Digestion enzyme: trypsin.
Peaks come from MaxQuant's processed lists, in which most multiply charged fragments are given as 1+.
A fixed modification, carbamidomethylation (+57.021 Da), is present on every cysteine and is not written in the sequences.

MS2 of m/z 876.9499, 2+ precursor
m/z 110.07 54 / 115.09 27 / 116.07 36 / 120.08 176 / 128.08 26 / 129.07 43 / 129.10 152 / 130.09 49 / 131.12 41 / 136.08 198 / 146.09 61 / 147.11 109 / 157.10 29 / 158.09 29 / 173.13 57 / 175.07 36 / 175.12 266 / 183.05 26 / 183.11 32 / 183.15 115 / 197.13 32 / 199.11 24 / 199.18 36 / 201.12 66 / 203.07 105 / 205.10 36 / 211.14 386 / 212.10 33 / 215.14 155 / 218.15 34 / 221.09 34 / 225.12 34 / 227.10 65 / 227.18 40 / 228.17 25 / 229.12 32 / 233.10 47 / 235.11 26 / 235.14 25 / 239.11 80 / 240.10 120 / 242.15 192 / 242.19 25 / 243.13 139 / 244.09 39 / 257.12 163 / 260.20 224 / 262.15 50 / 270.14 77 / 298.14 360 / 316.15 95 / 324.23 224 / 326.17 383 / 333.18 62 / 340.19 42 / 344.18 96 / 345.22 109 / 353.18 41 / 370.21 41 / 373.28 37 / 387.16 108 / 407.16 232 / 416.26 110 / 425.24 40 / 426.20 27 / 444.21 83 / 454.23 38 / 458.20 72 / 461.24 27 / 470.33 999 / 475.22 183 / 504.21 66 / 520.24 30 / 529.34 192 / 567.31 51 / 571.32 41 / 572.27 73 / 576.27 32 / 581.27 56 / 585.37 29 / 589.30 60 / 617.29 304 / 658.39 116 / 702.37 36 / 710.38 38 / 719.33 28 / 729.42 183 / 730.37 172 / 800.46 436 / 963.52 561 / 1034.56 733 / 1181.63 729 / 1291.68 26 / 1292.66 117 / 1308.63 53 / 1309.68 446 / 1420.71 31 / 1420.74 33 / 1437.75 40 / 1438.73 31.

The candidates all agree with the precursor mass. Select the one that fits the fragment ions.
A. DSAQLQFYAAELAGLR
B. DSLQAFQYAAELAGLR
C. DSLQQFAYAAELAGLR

C. Matched b and y ions: 9 for A, 13 for B and 17 for C.

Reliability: 99%
Peaks accounted for: y1 = 175.12 | y3 = 345.22 | y4 = 416.26 | y5 = 529.34 | y6 = 658.39 | y7 = 729.42 | y8 = 800.46 | y9 = 963.52 | y10 = 1034.56 | y11 = 1181.63 | y12 = 1309.68 | y13 = 1437.75 | b2 = 203.07 | b3 = 316.15 | b4 = 444.21 | b5 = 572.27 | b6 = 719.33 | y1-NH3 = 158.09 | y12-H2O = 1291.68 | y12-NH3 = 1292.66 | y13-H2O 2+ = 710.38 | b3-H2O = 298.14 | b4-H2O = 426.20 | a2 = 175.07 | internal-AG = 129.07 | internal-SL-CO = 173.13 | internal-SL-H2O = 183.11 | internal-SL = 201.12 | internal-EL-CO = 215.14 | internal-EL-H2O = 225.12 | internal-AY = 235.11 | internal-LQ = 242.15 | internal-EL = 243.13 | internal-QQ = 257.12 | internal-LQQ = 370.21 | imm. F = 120.08 | imm. Y = 136.08